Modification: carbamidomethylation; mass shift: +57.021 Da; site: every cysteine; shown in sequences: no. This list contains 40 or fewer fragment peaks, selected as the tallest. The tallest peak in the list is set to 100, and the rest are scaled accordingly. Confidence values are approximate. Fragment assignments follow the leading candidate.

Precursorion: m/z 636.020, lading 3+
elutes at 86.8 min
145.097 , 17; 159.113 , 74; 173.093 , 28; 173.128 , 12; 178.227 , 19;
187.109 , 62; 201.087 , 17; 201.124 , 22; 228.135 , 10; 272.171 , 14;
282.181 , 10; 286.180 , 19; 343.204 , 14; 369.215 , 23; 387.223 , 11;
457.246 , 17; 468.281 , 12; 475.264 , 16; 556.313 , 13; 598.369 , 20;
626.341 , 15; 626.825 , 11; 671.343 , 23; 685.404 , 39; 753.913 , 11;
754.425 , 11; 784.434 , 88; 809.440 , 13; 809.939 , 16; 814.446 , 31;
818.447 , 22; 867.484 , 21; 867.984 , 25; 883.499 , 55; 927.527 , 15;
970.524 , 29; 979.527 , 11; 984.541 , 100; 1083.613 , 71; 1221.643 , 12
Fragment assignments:
- y5+, 475.264
- y7+ +PL, 685.404
- y7++, 343.204
- y8+ +E, 814.446
- y9+ +I, 927.527
- y14++, 753.913
- y16++ +VQ, 867.484
- b2+ +TA, 173.093
- b9+, 979.527
- b11+ +IE, 1221.643
- y5-H2O+, 457.246
- y15-NH3++, 809.440
- a2+, 145.097
- internal PLA, 282.181
- internal PLAS, 369.215
- y15-NH3++ M+1, 809.939
- y16++ M+1, 867.984
Best candidate: TAVQEISHLIEPLASAAR (90%)
Modifications: none; Formula: C83H140N24O27; Monoisotopic mass: 1905.0320 Da; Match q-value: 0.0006; Source protein: Talin-1 (Tln1, P26039); Protein positions: 1704-1721

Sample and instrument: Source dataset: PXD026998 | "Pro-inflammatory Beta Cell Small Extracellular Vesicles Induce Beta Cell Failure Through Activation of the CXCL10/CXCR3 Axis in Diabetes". The sample comes from Mus musculus. Sample conditions: strain: MIN6; material: small extracellular vesicles from beta cells. Digestion: trypsin. Fragmentation by HCD; spectra measured on Orbitrap Fusion Lumos.